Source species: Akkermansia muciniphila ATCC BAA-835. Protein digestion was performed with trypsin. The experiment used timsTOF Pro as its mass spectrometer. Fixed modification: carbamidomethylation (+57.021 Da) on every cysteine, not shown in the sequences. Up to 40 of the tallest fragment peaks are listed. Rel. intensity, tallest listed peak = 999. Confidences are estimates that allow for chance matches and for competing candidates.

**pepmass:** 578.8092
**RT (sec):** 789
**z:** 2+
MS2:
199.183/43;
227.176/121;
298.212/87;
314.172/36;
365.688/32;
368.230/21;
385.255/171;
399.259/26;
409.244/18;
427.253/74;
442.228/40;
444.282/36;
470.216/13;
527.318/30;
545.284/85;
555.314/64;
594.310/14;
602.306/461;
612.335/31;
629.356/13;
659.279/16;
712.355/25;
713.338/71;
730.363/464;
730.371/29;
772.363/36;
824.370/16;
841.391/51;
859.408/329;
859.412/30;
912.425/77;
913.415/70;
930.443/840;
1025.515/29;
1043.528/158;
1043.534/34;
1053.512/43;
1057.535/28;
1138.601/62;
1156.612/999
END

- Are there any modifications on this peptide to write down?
  No, none to report.

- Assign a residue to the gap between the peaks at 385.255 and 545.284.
  The residue mass of cysteine (C) with carbamidomethylation is 160.031, which matches the gap of 160.029.

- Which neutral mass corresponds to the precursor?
  Neutral mass = 2 × (m/z − 1.00728) = 1155.604 Da.

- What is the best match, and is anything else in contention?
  {"LLAEQGCPLR": 0.99}

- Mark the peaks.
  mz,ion
1156.612,precursor
930.443,y8
730.363,y6
602.306,y5
859.408,y7
385.255,y3
1043.528,y9
227.176,b2
298.212,b3
545.284,y4
912.425,y8-H2O
427.253,b4
713.338,y6-NH3
913.415,y8-NH3
555.314,b5
841.391,y7-H2O
199.183,a2
442.228,internal-LAEQ
772.363,b7
314.172,internal-LAE
365.688,y6(2+)
612.335,b6
527.318,a5
1025.515,y9-H2O
399.259,a4
368.230,y3-NH3
409.244,b4-H2O